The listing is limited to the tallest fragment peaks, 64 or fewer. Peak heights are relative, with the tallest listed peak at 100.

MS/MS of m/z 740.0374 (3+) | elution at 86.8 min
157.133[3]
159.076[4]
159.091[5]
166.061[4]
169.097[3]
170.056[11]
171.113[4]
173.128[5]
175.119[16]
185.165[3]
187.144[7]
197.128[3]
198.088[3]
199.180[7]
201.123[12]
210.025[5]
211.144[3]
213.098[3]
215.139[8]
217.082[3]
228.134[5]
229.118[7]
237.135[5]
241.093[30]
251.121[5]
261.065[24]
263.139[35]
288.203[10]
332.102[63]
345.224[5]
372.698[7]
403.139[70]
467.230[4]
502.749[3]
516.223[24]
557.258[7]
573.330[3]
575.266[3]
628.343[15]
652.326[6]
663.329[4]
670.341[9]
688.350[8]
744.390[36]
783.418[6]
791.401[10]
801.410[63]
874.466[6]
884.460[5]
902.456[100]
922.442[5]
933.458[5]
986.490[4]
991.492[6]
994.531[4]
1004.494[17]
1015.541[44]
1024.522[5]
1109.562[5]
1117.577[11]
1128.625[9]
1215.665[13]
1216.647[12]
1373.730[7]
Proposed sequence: (+43.01)-GC(+57.02)AAILDTGTSLITGPTEEIR, 0.99
Modified residues: carbamylation on the N-terminus and carbamidomethylation on C2 | Precursor error: -2.0 ppm | Backbone bonds with an ion: 13 of 20 | Source protein: Napsin-A (NAPSA, O96009) | Location: 277-297 | Species: Homo sapiens
Annotation:
m/z 159.076: int(TG)
m/z 173.128: int(SL-CO)
m/z 175.119: y1
m/z 187.144: int(IT-CO)
m/z 197.128: int(IT-H2O)
m/z 201.123: int(SL)
m/z 215.139: int(IT)
m/z 217.082: int(DT)
m/z 229.118: int(LD)
m/z 261.065: b2
m/z 288.203: y2
m/z 332.102: b3
m/z 372.698: y6²⁺
m/z 403.139: b4
m/z 516.223: b5
m/z 744.390: y6
m/z 801.410: y7
m/z 902.456: y8
m/z 1015.541: y9
m/z 1128.625: y10
m/z 1215.665: y11
m/z 1373.730: y13

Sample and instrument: The material is from Homo sapiens. Sample conditions: material: lung tissue; clinical group: lung adenocarcinoma tumor; method: nanoLC-MS/MS, Q Exactive Plus, data-dependent, label-free. The protein sample was treated with trypsin for digestion. Fragmentation: HCD.